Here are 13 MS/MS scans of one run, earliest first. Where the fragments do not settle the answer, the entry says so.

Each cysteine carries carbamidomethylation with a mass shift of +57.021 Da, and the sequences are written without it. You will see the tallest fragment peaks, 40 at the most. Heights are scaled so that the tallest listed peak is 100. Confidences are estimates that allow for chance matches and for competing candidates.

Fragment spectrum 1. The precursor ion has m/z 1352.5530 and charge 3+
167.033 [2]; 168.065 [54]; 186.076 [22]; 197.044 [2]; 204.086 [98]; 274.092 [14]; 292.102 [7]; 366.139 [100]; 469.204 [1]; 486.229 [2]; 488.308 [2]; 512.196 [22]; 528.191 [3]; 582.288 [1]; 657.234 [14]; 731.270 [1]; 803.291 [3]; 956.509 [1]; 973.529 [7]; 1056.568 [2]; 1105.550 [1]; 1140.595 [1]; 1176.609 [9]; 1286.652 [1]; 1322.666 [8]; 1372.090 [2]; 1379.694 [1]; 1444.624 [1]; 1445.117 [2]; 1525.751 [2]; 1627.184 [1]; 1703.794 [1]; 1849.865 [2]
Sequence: none found

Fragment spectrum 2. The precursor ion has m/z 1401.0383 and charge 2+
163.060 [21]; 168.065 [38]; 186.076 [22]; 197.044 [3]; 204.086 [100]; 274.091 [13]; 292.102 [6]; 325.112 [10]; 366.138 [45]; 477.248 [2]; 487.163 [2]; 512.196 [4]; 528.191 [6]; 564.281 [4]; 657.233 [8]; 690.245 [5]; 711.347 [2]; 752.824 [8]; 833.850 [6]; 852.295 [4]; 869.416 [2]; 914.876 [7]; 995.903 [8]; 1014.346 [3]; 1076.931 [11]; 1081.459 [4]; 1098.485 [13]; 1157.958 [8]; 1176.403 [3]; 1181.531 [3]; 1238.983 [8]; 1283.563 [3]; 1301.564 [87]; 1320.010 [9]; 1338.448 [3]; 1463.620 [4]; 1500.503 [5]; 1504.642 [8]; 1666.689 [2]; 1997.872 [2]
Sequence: DNGTFSCAVK with an N-glycan of about 1703 Da, composition not settled (0.90)
Labelled peaks: oxonium HexNAc (204.086); Y1 (1301.564); oxonium HexHexNAc (366.138); oxonium HexNAc-2H2O (168.065); oxonium HexNAc-H2O (186.076); Y0 (1098.485); Y5^2 (995.903); Y2 (1504.642); Y2^2 (752.824); Y4^2 (914.876); oxonium Hex2HexNAc (528.191); Y3^2 (833.850); y5 (564.281); y6 (711.347); Y3 (1666.689); y8 (869.416); y4 (477.248)

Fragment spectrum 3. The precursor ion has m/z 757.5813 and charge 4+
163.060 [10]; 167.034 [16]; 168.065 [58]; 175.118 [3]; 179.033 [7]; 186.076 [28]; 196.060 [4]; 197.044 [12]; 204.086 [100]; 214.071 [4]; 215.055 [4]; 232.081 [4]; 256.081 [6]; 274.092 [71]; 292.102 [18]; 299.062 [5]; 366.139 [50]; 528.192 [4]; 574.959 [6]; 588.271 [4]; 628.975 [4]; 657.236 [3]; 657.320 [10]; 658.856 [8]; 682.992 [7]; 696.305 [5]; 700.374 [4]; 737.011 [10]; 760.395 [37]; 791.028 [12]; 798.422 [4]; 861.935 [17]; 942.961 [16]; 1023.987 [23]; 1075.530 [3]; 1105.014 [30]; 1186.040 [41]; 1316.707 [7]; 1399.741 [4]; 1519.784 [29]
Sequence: KLN[Glycan:HexNAc3Hex5NeuAc1]YTLSQGHR (0.90)
Share of listed intensity explained: 78%
Bond coverage: 3 of 10
Labelled peaks: oxonium HexNAc (204.086); oxonium NeuAc-H2O (274.092); oxonium HexNAc-2H2O (168.065); oxonium HexHexNAc (366.139); Y1^2 (760.395); Y5^2 (1105.014); Y1 (1519.784); oxonium HexNAc-H2O (186.076); Y4^2 (1023.987); oxonium NeuAc (292.102); Y2^2 (861.935); Y3^2 (942.961); Y5^3 (737.011); Y0^2 (658.856); Y4^3 (682.992); Y0 (1316.707); Y2^3 (574.959); Y3^3 (628.975); oxonium Hex2HexNAc (528.192); y7 (798.422); y1 (175.118); y9 (1075.530); oxonium HexHexNAcNeuAc (657.236)

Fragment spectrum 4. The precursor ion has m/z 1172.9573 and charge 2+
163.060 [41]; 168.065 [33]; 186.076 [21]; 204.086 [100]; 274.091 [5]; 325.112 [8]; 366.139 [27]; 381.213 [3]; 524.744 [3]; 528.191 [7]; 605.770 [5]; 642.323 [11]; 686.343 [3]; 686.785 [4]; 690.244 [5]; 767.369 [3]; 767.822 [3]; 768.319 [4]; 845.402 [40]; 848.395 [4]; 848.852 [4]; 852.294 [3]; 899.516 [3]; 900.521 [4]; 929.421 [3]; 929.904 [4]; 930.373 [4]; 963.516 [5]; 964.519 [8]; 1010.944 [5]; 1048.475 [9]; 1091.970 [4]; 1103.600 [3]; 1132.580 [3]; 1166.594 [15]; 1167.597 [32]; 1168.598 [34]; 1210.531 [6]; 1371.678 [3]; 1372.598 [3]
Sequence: unknown

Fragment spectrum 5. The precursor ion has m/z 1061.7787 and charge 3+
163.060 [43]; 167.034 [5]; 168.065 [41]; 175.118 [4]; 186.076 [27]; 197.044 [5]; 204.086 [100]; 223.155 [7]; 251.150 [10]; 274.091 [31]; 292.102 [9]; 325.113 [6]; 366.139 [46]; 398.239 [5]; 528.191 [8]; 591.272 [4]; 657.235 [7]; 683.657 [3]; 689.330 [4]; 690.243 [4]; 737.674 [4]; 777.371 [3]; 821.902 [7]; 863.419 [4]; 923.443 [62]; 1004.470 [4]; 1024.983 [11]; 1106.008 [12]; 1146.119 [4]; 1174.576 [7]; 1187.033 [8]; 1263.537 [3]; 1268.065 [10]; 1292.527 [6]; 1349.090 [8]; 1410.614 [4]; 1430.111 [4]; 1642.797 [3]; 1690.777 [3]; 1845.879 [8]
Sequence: HLLENSTASVSEAER, glycosylated (about 1541 Da of glycan, composition uncertain) (0.90)
Labelled peaks: oxonium HexNAc (204.086); Y1^2 (923.443); oxonium HexHexNAc (366.139); oxonium HexNAc-2H2O (168.065); oxonium HexNAc-H2O (186.076); Y3^2 (1106.008); Y2^2 (1024.983); b2 (251.150); Y5^2 (1268.065); Y1 (1845.879); Y4^2 (1187.033); oxonium Hex2HexNAc (528.191); Y0^2 (821.902); a2 (223.155); y1 (175.118); Y3^3 (737.674); y5 (591.272); Y2^3 (683.657); Y0 (1642.797); y7 (777.371)

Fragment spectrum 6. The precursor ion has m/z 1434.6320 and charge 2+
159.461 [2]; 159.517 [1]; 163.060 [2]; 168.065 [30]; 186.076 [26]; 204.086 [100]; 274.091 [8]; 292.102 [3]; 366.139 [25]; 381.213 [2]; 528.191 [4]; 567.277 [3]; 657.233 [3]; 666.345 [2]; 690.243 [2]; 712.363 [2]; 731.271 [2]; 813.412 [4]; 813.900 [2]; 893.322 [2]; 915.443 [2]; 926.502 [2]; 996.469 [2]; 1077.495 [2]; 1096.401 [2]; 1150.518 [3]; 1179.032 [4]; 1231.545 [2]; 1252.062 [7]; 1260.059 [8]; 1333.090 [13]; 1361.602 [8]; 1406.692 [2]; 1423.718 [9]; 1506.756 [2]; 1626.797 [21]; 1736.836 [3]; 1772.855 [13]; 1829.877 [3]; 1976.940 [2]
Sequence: AGPNGTLFVADAYK, glycosylated (about 1445 Da of glycan, composition uncertain) (0.90)
Labelled peaks: oxonium HexNAc (204.086); oxonium HexNAc-2H2O (168.065); oxonium HexNAc-H2O (186.076); oxonium HexHexNAc (366.139); Y1 (1626.797); Y1+Fuc (1772.855); Y0 (1423.718); oxonium Hex2HexNAc (528.191); y7 (813.412); y5 (567.277); Y2 (1829.877); Y4^2 (1077.495); Y1^2 (813.900); y3 (381.213); y6 (666.345); y8 (926.502); Y3^2 (996.469); Y2^2 (915.443); Y0^2 (712.363)

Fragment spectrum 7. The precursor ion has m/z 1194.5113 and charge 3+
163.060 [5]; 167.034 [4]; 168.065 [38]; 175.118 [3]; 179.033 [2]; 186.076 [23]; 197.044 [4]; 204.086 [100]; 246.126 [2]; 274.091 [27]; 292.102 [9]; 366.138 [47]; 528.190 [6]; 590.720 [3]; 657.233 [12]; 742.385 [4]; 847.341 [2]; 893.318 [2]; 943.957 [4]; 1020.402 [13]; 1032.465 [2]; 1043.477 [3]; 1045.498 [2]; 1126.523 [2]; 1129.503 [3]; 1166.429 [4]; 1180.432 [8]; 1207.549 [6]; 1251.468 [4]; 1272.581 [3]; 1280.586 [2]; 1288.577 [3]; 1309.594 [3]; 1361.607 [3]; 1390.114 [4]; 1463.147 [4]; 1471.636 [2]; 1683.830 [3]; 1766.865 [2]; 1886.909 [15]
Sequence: LAN[Glycan:HexNAc4Hex4Fuc1NeuAc1]LTQGEDQYYLR (0.90)
Share of listed intensity explained: 80%
Bond coverage: 4 of 13
Labelled peaks: oxonium HexNAc (204.086); oxonium HexHexNAc (366.138); oxonium HexNAc-2H2O (168.065); oxonium NeuAc-H2O (274.091); oxonium HexNAc-H2O (186.076); Y1 (1886.909); oxonium HexHexNAcNeuAc (657.233); oxonium NeuAc (292.102); oxonium Hex2HexNAc (528.190); Y4^2 (1207.549); Y1^2 (943.957); y5 (742.385); y1 (175.118); Y5^2 (1288.577); y8 (1043.477); y10 (1272.581); Y0 (1683.830); Y3^2 (1126.523); Y2^2 (1045.498)

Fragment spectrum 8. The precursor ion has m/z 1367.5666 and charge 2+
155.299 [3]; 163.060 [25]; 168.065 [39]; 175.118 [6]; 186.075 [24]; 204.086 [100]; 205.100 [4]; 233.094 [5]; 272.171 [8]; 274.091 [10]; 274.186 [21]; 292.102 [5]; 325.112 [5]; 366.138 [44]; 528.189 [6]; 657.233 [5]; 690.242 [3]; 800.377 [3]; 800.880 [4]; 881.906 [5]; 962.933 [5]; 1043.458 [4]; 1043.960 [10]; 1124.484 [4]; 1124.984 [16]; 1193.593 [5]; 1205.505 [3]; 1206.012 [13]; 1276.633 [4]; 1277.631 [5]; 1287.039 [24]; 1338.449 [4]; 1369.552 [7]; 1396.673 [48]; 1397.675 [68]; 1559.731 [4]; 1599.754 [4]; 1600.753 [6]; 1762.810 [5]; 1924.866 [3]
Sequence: TMFPNLTDVR with an N-glycan of about 1541 Da, composition not settled (0.90)
Labelled peaks: oxonium HexNAc (204.086); Y1+i (1397.675); Y1 (1396.673); oxonium HexHexNAc (366.138); oxonium HexNAc-2H2O (168.065); oxonium HexNAc-H2O (186.075); y2 (274.186); Y2+i (1600.753); y1 (175.118); oxonium Hex2HexNAc (528.189); b2 (233.094); Y0 (1193.593); Y2 (1599.754); a2 (205.100); Y2^2+i (800.880); Y5^2 (1043.458); Y2^2 (800.377)

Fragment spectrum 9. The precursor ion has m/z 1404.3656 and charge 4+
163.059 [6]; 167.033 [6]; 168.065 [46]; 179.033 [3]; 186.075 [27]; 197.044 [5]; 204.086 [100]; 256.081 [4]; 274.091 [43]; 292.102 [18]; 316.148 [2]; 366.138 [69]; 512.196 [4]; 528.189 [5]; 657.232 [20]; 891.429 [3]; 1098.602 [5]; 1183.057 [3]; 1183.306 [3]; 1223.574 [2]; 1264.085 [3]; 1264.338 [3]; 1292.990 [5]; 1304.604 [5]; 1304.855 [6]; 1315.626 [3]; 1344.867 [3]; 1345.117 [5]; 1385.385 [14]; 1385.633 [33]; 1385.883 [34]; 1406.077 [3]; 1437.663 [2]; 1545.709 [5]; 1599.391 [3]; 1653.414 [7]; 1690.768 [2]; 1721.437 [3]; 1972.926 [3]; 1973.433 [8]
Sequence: not identified

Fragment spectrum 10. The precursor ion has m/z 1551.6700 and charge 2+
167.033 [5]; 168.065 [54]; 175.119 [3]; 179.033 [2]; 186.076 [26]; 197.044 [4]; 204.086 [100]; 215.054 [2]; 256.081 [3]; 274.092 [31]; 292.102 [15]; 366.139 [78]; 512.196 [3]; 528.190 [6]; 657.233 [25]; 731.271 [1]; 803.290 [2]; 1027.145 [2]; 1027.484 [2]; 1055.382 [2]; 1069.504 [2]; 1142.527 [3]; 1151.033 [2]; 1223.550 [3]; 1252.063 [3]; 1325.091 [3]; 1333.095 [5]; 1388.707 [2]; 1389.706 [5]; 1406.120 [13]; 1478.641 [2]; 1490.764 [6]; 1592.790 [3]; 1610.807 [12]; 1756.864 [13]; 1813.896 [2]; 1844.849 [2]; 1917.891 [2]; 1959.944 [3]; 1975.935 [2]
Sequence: not identified

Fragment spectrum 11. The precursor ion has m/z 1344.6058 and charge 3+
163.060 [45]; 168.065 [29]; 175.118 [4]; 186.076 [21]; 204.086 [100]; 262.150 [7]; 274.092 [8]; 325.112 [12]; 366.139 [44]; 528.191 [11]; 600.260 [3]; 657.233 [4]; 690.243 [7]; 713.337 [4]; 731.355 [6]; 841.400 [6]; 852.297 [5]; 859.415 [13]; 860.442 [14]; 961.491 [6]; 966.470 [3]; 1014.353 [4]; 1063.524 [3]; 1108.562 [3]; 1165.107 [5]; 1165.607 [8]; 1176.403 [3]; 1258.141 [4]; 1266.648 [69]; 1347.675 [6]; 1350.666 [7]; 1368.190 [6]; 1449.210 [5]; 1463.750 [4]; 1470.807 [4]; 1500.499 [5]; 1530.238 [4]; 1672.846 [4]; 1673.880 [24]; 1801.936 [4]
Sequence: TAADTTGLQPILNQFTPANISR plus an N-glycan near 1703 Da; its composition is open (0.90)
Labelled peaks: oxonium HexNAc (204.086); Y1^2 (1266.648); oxonium HexHexNAc (366.139); oxonium HexNAc-2H2O (168.065); oxonium HexNAc-H2O (186.076); b9 (859.415); oxonium Hex2HexNAc (528.191); b12-17 (1165.607); y2 (262.150); b8 (731.355); Y2^2 (1368.190); b9-18 (841.400); Y3^2 (1449.210); Y0^2 (1165.107); Y4^2 (1530.238); y13 (1470.807); y1 (175.118); b16 (1672.846); b7-18 (600.260); Y3^3 (966.470)

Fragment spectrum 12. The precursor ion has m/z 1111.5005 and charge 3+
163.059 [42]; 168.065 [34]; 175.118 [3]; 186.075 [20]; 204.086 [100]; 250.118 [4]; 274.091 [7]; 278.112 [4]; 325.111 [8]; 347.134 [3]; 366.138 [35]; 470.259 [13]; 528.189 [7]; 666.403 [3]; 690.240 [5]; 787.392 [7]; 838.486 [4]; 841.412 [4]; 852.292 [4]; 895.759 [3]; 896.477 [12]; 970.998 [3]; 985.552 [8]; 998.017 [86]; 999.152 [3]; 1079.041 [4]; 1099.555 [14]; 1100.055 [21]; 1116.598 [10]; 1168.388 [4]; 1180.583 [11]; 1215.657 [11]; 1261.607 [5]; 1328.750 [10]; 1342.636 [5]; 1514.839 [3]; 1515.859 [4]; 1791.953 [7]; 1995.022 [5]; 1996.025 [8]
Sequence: NYSVIVMFTALQLHR with an N-glycan of about 1541 Da, composition not settled (0.90)
Labelled peaks: oxonium HexNAc (204.086); Y1^2 (998.017); oxonium HexHexNAc (366.138); oxonium HexNAc-2H2O (168.065); oxonium HexNAc-H2O (186.075); Y0^2 (896.477); y10 (1215.657); Y3^2 (1180.583); y11 (1328.750); y9 (1116.598); y8 (985.552); Y1+i (1996.025); Y0 (1791.953); oxonium Hex2HexNAc (528.189); Y3^3 (787.392); Y5^2 (1342.636); Y1 (1995.022); Y4^2 (1261.607); y7 (838.486); b2 (278.112); a2 (250.118); Y4^3 (841.412); y1 (175.118); y13 (1514.839); b3-18 (347.134); y5 (666.403)

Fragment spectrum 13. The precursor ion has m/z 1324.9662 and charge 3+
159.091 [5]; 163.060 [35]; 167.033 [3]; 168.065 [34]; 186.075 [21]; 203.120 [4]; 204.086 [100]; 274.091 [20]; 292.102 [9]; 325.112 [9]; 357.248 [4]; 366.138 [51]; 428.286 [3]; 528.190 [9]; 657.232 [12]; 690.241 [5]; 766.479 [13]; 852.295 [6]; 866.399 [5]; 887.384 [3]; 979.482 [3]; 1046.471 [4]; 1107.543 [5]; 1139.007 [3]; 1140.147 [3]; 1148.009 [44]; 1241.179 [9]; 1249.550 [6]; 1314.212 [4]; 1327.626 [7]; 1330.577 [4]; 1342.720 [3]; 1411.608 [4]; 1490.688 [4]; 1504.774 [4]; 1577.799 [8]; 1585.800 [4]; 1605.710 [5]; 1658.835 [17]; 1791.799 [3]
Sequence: not identified

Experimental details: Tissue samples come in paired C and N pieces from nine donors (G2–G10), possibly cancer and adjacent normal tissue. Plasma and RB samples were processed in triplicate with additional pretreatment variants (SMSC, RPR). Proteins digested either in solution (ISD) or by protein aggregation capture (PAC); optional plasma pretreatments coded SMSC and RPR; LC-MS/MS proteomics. Digestion protease: trypsin. The fragments were produced by HCD.